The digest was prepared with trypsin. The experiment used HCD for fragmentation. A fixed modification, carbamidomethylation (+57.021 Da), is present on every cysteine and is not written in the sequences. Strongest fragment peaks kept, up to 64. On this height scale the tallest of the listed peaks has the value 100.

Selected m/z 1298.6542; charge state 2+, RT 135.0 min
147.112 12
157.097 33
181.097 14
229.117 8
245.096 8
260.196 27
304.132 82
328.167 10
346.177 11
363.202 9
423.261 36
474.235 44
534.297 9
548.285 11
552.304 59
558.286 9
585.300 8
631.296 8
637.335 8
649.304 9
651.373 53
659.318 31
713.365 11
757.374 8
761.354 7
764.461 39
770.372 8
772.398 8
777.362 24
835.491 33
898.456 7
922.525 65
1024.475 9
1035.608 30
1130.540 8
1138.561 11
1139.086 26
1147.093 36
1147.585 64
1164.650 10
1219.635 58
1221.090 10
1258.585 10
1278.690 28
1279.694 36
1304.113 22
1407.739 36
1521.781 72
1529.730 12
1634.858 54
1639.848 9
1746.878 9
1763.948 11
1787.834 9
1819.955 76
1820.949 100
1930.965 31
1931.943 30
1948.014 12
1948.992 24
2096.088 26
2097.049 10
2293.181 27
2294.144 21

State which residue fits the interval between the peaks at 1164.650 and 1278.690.
It works out to 114.040, which fits asparagine (N) (residue mass 114.043).

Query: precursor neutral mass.
(m/z − 1.00728) × 2 = 2595.294 Da.

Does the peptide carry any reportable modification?
Yes, list oxidation on M3.

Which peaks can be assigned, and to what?
y1 +K 147.112, y2 +I 260.196, y3 +Y 423.261, y4 +E 552.304, y5 +V 651.373, y6 +L 764.461, y7 +A 835.491, y8 +S 922.525, y9 +L 1035.608, y10 +E 1164.650, y11 +N 1278.690, y12 +E 1407.739, y13 +N 1521.781, y14 +L 1634.858, y16 +GQ 1819.955, y17 +Q 1948.014, y20 +PTF 2293.181, y20²⁺ 1147.093, b2 +GV 157.097, b3 +M[Oxidation] 304.132, b6 +PTF 649.304, b7 +Q 777.362, y4-H2O 534.297, y17-NH3 1930.965, y20-NH3²⁺ 1138.561, b6-CH4SO 585.300, b6-H2O 631.296, b7-CH4SO 713.365, int(VE) 229.117, int(M[Oxidation]P) 245.096, int(PTF-H2O) 328.167, int(PTF) 346.177, int(PTFQ) 474.235, int(PTFQGQ) 659.318, y20²⁺ 13C 1147.585, y11 13C 1279.694, y16 13C 1820.949

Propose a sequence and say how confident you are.
* GVM[Oxidation]PTFQGQLNENELSALVEYIK | firm, 99%

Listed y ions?
y1, y2, y3, y4, y5, y6, y7, y8, y9, y10, y11, y12, y13, y14, y16, y17 and y20.